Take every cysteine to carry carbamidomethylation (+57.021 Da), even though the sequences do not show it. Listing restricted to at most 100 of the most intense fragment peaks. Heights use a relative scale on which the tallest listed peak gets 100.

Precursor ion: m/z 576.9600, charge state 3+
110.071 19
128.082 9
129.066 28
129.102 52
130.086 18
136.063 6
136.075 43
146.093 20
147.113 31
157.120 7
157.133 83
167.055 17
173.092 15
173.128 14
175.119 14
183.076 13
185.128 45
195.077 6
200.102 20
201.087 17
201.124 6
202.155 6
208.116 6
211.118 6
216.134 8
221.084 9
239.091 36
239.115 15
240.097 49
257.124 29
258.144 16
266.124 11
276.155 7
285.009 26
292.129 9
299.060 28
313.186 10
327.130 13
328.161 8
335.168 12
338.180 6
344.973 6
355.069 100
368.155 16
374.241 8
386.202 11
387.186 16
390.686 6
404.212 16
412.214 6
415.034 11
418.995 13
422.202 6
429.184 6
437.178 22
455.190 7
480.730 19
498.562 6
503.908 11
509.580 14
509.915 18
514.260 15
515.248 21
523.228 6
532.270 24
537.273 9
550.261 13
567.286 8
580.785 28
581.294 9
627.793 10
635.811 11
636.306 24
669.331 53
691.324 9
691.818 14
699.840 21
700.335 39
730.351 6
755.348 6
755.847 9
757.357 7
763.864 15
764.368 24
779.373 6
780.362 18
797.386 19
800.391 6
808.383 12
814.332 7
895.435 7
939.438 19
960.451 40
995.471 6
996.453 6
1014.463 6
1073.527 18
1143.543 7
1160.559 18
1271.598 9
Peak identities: y1 at 147.113, y2 at 276.155, y3 at 404.212, y4 at 532.270, y5 at 669.331, y5^2 at 335.168, y6 at 797.386, y7 at 960.451, y7^2 at 480.730, y8 at 1073.527, y8^2 at 537.273, y9 at 1160.559, y9^2 at 580.785, y13^2 at 808.383, b2 at 185.128, b3 at 313.186, y1-H2O at 129.102, y1-NH3 at 130.086, y2-H2O at 258.144, y3-H2O at 386.202, y3-NH3 at 387.186, y4-H2O at 514.260, y4-NH3 at 515.248, y6-H2O at 779.373, y6-NH3 at 780.362, y6-NH3^2 at 390.686, y9-NH3 at 1143.543, y10-NH3 at 1271.598, y10-H2O^2 at 635.811, y10-NH3^2 at 636.306, y11-H2O^2 at 699.840, y11-NH3^2 at 700.335, y12-H2O^2 at 763.864, y12-NH3^2 at 764.368, a2 at 157.133, internal-SL-CO at 173.128, internal-AQ at 200.102, internal-SL at 201.124, internal-QQ at 257.124, internal-QH at 266.124, internal-YQ at 292.129, internal-AQQ at 328.161, internal-YQH at 429.184, internal-HQQE at 523.228, immonium H at 110.071, immonium Y at 136.075
Interpretation: LAQQQSLYQHQQEK (99%)
Chemical formula: C74H117N23O25
Theoretical neutral mass: 1727.8591 Da
Precursor error: -0.5 ppm
Intensity explained: 56%
Cleavages seen: 12 of 13
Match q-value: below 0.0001
Observed mass: 1727.858 Da
Residues the ladder does not order: none

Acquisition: Proteins were proteolysed with trypsin. Mass spectrometer: Q Exactive. Fragmentation method: HCD.